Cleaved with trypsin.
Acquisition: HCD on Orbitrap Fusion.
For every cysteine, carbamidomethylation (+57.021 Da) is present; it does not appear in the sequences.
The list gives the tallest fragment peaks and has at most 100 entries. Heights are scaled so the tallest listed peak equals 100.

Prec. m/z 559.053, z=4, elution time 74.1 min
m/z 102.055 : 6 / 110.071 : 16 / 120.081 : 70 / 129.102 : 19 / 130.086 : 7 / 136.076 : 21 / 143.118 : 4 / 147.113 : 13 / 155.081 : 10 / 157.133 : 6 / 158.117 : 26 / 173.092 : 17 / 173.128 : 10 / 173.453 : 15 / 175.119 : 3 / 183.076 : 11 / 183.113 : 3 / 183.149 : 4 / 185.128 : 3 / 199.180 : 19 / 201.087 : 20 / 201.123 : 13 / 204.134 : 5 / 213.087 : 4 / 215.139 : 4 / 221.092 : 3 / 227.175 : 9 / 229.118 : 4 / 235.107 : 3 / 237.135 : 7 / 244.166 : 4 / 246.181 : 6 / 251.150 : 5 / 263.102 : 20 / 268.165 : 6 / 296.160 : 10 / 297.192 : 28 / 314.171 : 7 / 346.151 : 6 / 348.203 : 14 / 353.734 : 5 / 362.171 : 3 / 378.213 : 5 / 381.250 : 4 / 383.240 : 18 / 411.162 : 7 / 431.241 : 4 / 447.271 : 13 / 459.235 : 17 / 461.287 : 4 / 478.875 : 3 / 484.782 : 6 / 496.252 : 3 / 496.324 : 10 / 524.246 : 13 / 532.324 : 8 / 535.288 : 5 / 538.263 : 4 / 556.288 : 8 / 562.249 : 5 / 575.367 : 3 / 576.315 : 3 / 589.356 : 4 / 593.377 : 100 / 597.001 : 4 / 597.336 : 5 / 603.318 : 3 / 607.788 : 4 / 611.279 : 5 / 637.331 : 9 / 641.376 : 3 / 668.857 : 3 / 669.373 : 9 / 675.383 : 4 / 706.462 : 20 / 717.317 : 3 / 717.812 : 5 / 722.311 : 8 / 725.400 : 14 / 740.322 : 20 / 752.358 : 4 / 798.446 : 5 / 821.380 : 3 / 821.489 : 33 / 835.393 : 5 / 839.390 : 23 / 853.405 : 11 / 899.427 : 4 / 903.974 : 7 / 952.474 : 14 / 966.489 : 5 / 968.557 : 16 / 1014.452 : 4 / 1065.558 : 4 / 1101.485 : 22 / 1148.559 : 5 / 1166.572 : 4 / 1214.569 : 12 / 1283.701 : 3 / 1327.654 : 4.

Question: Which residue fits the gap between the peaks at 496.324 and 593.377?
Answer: Gap of 97.053 observed, consistent with residue mass 97.053 for proline (P).

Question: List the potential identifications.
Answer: {"EALLSDAHLSEVFDLPLHVK": 0.99}

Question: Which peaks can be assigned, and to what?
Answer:
102.055 a1
110.071 Imm-H
120.081 Imm-F
129.102 y1-H2O
130.086 y1-NH3
147.113 y1
157.133 AL-CO internal
173.092 a2
173.128 LS-CO internal
183.076 b2-H2O
183.113 LS-H2O internal
185.128 AL internal
199.180 LL-CO internal
201.087 b2
201.123 LS internal
227.175 LL internal
229.118 EV internal
235.107 FD-CO internal
237.135 HV internal
246.181 y2
251.150 HL internal
263.102 FD internal
296.160 b3-H2O
297.192 y5^2+
314.171 b3
348.203 PLH internal
353.734 y6^2+
362.171 VFD internal
383.240 y3
411.162 SDAH internal
447.271 PLHV internal
461.287 LPLH internal
484.782 y8^2+
496.324 y4
593.377 y5
706.462 y6
821.489 y7
903.974 y16^2+
968.557 y8
1148.559 b11-H2O
1166.572 b11
1283.701 y11

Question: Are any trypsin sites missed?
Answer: No.